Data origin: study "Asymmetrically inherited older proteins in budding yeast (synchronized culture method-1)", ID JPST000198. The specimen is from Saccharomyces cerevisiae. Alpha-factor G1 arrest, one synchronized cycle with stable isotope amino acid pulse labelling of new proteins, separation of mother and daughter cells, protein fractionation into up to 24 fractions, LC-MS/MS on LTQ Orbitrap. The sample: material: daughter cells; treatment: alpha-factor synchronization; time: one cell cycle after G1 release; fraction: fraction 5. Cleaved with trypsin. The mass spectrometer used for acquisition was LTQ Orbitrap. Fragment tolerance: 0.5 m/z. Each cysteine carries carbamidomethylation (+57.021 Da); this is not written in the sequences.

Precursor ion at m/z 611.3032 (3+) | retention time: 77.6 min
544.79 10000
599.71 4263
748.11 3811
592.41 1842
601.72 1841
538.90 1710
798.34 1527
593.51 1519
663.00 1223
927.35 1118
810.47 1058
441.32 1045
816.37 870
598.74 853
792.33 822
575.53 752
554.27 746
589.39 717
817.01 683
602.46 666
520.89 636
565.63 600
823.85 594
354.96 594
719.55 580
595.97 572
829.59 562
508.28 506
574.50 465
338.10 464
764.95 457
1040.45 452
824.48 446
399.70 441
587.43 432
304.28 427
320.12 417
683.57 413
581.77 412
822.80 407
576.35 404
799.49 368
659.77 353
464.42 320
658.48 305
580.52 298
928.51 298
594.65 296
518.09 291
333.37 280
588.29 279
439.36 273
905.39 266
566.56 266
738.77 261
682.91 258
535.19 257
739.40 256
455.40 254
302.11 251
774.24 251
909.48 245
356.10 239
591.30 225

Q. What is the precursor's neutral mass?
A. 1830.888 Da, from (m/z − 1.00728) × 3.

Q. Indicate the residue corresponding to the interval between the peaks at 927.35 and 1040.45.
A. That is a gap of 113.10, so it matches leucine or isoleucine (L/I) (residue mass 113.08).

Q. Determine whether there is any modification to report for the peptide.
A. The answer is no.

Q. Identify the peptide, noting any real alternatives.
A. AEHGLVGQLEDELHER (99%)

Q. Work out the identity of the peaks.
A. b3-H2O 320.12, b3 338.10, y3 441.32, b5 508.28, y8++ 520.89, y14-H2O+++ or y14-NH3+++ 538.90, y14+++ 544.79, y4 554.27, y11++ 663.00, y13++ 748.11, b14++ 764.95, b8 792.33, y6 798.34, y6 isotope 799.49, y14++ 816.37, b9 905.39, y7 927.35, y7 isotope 928.51, y8 1040.45

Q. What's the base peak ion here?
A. The m/z 544.79 peak is y14+++, meaning the last 14 residues (HGLVGQLEDELHER), charge 3+.

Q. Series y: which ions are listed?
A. y3, y4, y6, y7, y8, y11, y13 and y14.

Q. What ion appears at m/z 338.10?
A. That's b3 at m/z 338.10, in other words the first 3 residues (AEH), charge 1+.